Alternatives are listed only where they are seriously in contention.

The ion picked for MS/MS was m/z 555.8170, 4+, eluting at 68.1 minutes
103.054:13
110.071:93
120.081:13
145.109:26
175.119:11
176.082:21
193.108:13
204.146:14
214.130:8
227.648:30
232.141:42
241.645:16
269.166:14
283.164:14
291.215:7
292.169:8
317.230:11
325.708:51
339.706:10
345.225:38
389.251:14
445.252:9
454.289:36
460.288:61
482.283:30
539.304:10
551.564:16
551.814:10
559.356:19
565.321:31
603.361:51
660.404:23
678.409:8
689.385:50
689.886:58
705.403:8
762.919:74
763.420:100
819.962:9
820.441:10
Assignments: 110.071 = imm. H | 120.081 = imm. F | 145.109 = intact tag | 175.119 = y1 | 204.146 = a1 | 232.141 = b1 | 241.645 = b3++ | 283.164 = b4-H2O++ | 292.169 = b4++ | 317.230 = a2 | 339.706 = b5-H2O++ | 345.225 = b2 | 389.251 = y3 | 445.252 = int(GDK[+144.1021]) | 454.289 = a3 | 460.288 = y4 | 482.283 = b3 | 551.564 = parent-NH3++++ | 551.814 = parent-NH3++++ isotope | 559.356 = y5 | 565.321 = b4-H2O | 603.361 = y9++ | 660.404 = y6 | 678.409 = b5-H2O | 689.385 = y11++ | 689.886 = y11++ isotope | 762.919 = y12++ | 763.420 = y12++ isotope | 820.441 = y7
Candidates, best first:
* [+144.1021]-SLHTLFGDK[+144.1021]LC[+57.0215]TVATLR (prob. 99%)
Molecular formula: C93[13C]6H166N26[15N]2O27S
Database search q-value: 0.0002
Protein match: Albumin (ALB, P02768)
Position in protein: 89-105
Taxon: Homo sapiens
Precursor neutral mass: 2219.239 Da

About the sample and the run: The specimen is from Homo sapiens. Digestion: trypsin. Instrument: LTQ Orbitrap (fragmentation by HCD).